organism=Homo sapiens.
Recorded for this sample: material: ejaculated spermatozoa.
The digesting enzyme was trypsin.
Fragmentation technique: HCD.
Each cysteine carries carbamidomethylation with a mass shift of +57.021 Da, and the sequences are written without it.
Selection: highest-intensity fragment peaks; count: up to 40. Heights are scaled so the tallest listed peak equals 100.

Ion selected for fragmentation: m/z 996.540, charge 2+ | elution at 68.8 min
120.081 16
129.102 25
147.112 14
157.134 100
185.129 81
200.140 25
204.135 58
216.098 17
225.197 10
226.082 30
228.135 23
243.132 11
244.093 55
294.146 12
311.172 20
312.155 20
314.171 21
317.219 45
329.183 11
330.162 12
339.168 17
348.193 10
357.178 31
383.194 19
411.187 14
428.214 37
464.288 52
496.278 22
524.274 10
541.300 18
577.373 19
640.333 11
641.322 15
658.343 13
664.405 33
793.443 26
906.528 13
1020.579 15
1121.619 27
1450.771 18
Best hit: AIENIDTLTNLESLFLGK via the M+1 peak
Match probability: 90%
Chemical formula: C89H147N21O30
Calculated monoisotopic mass: 1990.0623 Da
Matched intensity: 87%
From protein: Protein phosphatase 1 regulatory subunit 7 (PPP1R7, Q15435)
Taxon: Homo sapiens
Measured neutral mass: 1991.065 Da (M+1 peak)
Peak assignments: 147.112 -> y1+; 204.135 -> y2+; 317.219 -> y3+; 464.288 -> y4+; 577.373 -> y5+; 664.405 -> y6+; 793.443 -> y7+; 906.528 -> y8+; 1020.579 -> y9+; 1121.619 -> y10+; 1450.771 -> y13+; 185.129 -> b2+; 314.171 -> b3+; 428.214 -> b4+; 541.300 -> b5+; 129.102 -> y1-H2O+; 411.187 -> b4-NH3+; 524.274 -> b5-NH3+; 157.134 -> a2+; 200.140 -> int NI-CO; 216.098 -> int TN; 226.082 -> int EN-H2O; 228.135 -> int NI; 243.132 -> int IE; 244.093 -> int EN; 311.172 -> int LTN-H2O; 329.183 -> int LTN; 339.168 -> int IEN-H2O; 348.193 -> int SLF; 357.178 -> int IEN; 120.081 -> F immonium